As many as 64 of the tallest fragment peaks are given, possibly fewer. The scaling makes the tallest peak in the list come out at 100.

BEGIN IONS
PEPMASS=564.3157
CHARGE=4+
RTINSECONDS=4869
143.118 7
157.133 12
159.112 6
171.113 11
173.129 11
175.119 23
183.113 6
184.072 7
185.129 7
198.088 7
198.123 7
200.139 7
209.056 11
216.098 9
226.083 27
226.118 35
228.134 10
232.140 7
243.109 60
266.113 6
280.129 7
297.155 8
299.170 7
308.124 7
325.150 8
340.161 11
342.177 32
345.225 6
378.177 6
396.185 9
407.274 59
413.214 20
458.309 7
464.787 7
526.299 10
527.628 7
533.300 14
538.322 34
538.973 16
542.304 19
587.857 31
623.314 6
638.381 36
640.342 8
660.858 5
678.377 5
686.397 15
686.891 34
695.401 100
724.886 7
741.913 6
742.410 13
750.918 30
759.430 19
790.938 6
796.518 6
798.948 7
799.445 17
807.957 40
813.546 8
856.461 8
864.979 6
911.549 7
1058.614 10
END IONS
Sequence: NQVALNPQNTVFDAKRLIGR
Probability: 0.99
Mods: none | Monoisotopic mass: 2253.2342 Da | Precursor mass error: -0.2 ppm | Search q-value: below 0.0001 | Observed mass: 2253.234 Da
Labelled peaks:
695.401	y12++
243.109	b2
407.274	y7++
807.957	y14++
638.381	y11++
226.118	internal PQ
686.891	y12-NH3++
538.322	y9++
342.177	b3
587.857	y10++
750.918	y13-NH3++
226.083	b2-NH3
175.119	y1
413.214	b4
759.430	y13++
799.445	y14-NH3++
538.973	y14+++
686.397	y12-H2O++
157.133	internal AL-CO
340.161	internal NPQ
171.113	internal VA
526.299	b5
1058.614	y9-NH3
228.134	internal QV
396.185	b4-NH3
216.098	internal NT
325.150	b3-NH3
640.342	b6
813.546	y7
856.461	y15-NH3++
464.787	y8++
185.129	internal AL
798.948	y14-H2O++
232.140	y2
911.549	y8-NH3
198.088	internal NT-H2O
458.309	y4
198.123	internal PQ-CO
299.170	internal QVA
200.139	internal AK
143.118	internal VA-CO
864.979	y15++
345.225	y3
796.518	y7-NH3
623.314	b6-NH3

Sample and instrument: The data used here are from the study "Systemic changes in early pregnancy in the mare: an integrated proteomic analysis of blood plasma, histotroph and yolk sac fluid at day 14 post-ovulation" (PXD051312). The analysed material came from Equus caballus. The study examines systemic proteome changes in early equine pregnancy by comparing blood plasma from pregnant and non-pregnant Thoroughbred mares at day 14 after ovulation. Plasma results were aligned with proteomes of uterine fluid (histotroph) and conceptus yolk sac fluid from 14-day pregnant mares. Proteins were subjected to digestion with trypsin. The experiment used HCD for fragmentation.